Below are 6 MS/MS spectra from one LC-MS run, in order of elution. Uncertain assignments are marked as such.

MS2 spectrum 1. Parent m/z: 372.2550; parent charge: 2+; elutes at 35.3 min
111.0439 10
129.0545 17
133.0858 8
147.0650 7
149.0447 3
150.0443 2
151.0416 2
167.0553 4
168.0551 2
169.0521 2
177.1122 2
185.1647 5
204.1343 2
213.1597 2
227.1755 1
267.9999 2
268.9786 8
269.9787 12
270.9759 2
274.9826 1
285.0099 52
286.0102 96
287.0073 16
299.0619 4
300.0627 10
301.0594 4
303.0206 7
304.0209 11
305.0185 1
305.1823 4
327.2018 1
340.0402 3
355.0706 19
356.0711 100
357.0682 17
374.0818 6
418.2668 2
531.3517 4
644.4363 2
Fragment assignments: 185.1647 [a2] | 204.1343 [y2] | 213.1597 [b2] | 305.1823 [y3] | 418.2668 [y4] | 531.3517 [y5] | 644.4363 [y6]
Likeliest peptide: VLLLTGK [80%]

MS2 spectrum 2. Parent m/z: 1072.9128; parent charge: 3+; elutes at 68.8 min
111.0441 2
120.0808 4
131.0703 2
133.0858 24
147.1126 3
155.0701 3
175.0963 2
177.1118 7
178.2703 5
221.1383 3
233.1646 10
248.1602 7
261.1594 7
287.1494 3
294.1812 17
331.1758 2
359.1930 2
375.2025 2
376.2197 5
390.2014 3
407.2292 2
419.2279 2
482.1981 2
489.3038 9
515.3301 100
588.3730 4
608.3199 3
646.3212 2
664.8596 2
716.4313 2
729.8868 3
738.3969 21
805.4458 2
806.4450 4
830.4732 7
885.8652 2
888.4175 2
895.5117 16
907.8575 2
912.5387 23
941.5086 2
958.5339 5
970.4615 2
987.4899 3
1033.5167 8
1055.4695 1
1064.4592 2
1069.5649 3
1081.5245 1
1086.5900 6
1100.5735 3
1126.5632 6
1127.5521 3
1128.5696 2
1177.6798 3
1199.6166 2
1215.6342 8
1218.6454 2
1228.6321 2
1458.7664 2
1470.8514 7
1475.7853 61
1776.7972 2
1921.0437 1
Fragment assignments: 120.0808 [imm. F] | 233.1646 [a2] | 261.1594 [b2] | 390.2014 [b3] | 608.3199 [y10^2] | 646.3212 [b5] | 664.8596 [y11^2] | 729.8868 [b12^2] | 888.4175 [b7] | 941.5086 [y8-18] | 970.4615 [b8-17] | 987.4899 [b8] | 1069.5649 [y9-18] | 1100.5735 [b9] | 1128.5696 [b18^2] | 1215.6342 [y10] | 1458.7664 [b12]
Likeliest peptide: FLEQQNQVLETKWELLQQLDLNNSKR with an M+2 precursor [90%]
Formula: C142H228N40O45; Order taken from the database: F1-L2, N6-Q7, E10-K12, W13-L15, L19-R26

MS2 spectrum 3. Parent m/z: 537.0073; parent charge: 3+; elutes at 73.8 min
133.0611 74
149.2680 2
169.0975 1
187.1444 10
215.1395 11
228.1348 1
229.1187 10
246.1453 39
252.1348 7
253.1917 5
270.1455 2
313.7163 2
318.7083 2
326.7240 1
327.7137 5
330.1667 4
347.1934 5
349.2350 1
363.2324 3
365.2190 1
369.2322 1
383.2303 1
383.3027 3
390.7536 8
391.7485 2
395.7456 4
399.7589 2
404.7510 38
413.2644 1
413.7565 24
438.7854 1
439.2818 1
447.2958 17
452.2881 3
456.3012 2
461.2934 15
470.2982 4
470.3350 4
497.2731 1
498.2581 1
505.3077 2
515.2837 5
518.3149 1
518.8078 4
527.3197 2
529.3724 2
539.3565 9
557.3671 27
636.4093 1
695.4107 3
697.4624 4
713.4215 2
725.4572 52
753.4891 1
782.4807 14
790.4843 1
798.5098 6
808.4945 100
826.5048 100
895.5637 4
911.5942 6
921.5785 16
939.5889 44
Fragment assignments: no assignments
Likeliest peptide: unknown

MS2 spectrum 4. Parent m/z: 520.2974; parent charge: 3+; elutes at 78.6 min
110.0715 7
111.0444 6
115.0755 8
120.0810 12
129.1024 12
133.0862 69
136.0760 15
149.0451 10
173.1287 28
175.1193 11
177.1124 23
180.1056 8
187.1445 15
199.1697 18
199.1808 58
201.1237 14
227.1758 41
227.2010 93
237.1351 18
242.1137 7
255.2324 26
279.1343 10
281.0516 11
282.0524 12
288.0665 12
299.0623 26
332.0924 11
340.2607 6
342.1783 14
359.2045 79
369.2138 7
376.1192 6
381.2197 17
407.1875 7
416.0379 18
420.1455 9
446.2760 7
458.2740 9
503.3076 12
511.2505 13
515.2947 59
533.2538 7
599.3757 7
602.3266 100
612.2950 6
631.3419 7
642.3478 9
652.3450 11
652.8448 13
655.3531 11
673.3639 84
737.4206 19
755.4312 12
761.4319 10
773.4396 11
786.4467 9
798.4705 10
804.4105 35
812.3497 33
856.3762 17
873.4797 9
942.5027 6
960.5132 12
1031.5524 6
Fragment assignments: 129.1024 [y1-18] | 798.4705 [b9]
Likeliest peptide: KGKGAVSAVQQELDK with an M+1 precursor [40%]

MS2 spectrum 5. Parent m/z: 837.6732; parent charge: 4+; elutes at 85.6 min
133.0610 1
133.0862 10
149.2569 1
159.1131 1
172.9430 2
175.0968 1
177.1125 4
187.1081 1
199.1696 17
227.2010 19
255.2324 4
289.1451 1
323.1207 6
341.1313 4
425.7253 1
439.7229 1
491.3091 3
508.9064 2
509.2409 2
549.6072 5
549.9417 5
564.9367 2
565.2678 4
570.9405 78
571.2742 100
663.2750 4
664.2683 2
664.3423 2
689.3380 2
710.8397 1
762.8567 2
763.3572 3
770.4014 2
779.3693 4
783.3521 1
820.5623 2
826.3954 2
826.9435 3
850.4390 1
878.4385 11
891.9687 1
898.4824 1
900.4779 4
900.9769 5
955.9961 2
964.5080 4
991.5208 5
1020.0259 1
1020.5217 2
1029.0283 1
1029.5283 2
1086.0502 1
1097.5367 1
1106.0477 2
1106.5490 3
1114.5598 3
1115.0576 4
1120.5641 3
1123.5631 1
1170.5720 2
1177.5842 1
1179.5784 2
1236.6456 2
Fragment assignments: 689.3380 [y12^2] | 826.3954 [y14^2] | 1120.5641 [b10] | 1170.5720 [y20^2]
Likeliest peptide: LETTEAQHPIYTPLTHHGEM[Oxidation]TGHFRGEIK with an M+1 precursor [40%] or DKYRTEIQQQSALSLLNGTFDFQNDFLR [5%]
Another sequence also explains some of the peaks.

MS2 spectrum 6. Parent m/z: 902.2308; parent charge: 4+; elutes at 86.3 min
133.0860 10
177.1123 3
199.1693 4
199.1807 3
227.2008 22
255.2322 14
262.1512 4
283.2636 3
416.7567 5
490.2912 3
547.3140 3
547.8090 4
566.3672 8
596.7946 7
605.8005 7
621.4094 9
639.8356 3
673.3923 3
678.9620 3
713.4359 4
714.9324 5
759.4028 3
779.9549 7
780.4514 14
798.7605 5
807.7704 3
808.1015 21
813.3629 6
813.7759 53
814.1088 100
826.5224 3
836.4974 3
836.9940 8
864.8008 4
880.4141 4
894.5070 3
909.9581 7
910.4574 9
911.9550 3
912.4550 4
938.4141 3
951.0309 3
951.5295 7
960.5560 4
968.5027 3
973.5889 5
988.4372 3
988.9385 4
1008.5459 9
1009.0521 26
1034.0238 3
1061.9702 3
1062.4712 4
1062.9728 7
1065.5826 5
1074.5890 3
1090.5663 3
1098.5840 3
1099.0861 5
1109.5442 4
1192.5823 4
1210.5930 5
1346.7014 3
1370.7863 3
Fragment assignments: no assignments
Likeliest peptide: no confident match

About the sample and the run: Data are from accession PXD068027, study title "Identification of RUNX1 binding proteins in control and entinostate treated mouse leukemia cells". Derived from Mus musculus. Nuclear lysate anti-RUNX1 immunoprecipitation; chloroform/methanol cleanup, DTT/iodoacetamide, trypsin digestion, C18 cleanup; nano-LC C18 50 cm, 155 min gradient. The sample: strain: CM+ leukemia cells (Cbfb+/56M, Mx1-Cre+), mixed C57BL/6;129S background; material: leukemia cells, nuclear lysate; health: acute myeloid leukemia; treatment: vehicle (DMSO); time: 24 h; extract: anti-RUNX1 immunoprecipitation. Enzyme used for proteolysis: trypsin. Fragmentation by HCD; spectra measured on Orbitrap Fusion Lumos.